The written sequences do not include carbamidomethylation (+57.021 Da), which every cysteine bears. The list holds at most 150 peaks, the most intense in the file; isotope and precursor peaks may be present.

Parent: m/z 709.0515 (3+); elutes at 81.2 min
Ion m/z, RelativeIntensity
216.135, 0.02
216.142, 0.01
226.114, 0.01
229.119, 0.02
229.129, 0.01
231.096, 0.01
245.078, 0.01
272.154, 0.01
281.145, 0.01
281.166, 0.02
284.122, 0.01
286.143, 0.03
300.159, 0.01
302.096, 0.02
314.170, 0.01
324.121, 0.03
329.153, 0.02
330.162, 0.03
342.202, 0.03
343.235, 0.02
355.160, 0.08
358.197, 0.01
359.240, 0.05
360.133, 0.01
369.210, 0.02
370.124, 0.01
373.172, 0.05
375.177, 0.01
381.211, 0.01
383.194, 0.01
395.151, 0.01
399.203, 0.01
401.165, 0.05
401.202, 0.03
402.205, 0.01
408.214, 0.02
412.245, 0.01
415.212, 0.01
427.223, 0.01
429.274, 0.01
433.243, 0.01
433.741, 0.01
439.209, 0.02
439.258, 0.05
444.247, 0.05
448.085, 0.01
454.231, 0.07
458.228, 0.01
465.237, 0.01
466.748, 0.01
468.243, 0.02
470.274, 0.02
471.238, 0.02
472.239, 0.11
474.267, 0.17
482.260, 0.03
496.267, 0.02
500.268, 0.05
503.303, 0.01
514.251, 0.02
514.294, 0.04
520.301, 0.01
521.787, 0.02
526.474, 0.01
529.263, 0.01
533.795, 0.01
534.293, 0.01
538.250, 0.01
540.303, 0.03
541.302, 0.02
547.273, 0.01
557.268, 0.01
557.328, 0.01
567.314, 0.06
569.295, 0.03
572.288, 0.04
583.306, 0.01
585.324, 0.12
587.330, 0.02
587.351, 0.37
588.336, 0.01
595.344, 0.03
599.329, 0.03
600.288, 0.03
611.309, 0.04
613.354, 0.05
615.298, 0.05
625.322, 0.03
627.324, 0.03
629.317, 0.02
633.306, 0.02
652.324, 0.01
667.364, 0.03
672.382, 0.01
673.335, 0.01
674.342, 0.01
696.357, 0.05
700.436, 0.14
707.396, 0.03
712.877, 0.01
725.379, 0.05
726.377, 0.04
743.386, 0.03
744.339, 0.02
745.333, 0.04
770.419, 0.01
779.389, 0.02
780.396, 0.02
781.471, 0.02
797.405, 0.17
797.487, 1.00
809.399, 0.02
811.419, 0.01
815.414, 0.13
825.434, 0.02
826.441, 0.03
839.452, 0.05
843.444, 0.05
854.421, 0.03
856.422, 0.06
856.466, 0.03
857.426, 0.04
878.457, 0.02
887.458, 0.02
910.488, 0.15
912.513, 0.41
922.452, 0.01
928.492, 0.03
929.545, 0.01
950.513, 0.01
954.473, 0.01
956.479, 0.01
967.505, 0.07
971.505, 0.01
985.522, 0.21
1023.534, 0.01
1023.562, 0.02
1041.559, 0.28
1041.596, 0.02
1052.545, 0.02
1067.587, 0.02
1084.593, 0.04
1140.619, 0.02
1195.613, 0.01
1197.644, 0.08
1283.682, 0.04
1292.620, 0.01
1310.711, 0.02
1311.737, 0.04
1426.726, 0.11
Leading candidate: AATEVLETLGVEDPILDIAR
How sure: very strong, 99%
PTMs: none; Formula: C93H157N23O33; Calculated monoisotopic mass: 2124.1314 Da; Mass error: +0.6 ppm; Explained intensity: 63%; Protein match: Citrate synthase (SAMN05444388_103357, A0A1M5L6G4); Taxon: Flavobacterium johnsoniae; Neutral mass: 2124.133 Da
Peaks accounted for: y(3) = 359.240 | y(4) = 474.267 | y(5) = 587.351 | y(6) = 700.436 | y(7) = 797.487 | y(8) = 912.513 | y(9) = 1041.559 | y(10) = 1140.619 | y(11) = 1197.644 | y(11) 2+ = 599.329 | b(4) = 373.172 | b(5) = 472.239 | b(6) = 585.324 | b(8) = 815.414 | b(9) = 928.492 | b(10) = 985.522 | b(11) = 1084.593 | y(2)-NH3 = 229.129 | y(4)-NH3 2+ = 229.119 | y(6)-NH3 2+ = 342.202 | y(9)-H2O = 1023.534 | b(4)-H2O = 355.160 | b(5)-H2O = 454.231 | b(6)-H2O = 567.314 | b(7)-H2O = 696.357 | b(8)-H2O = 797.405 | b(9)-H2O = 910.488 | b(10)-H2O = 967.505 | b(12)-H2O = 1195.613 | a(3) = 216.135 | a(5) = 444.247 | a(6) = 557.328 | internal-TE = 231.096 | internal-ED = 245.078 | internal-GVED = 401.165 | internal-ATEV = 401.202 | internal-DPIL = 439.258 | internal-ATEV M+1 = 402.205

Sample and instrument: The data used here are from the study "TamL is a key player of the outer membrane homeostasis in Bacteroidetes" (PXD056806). The sample was sourced from Flavobacterium johnsoniae. Experimental condition: medium: CYE medium. Proteins were digested with trypsin. Data were collected on timsTOF Pro.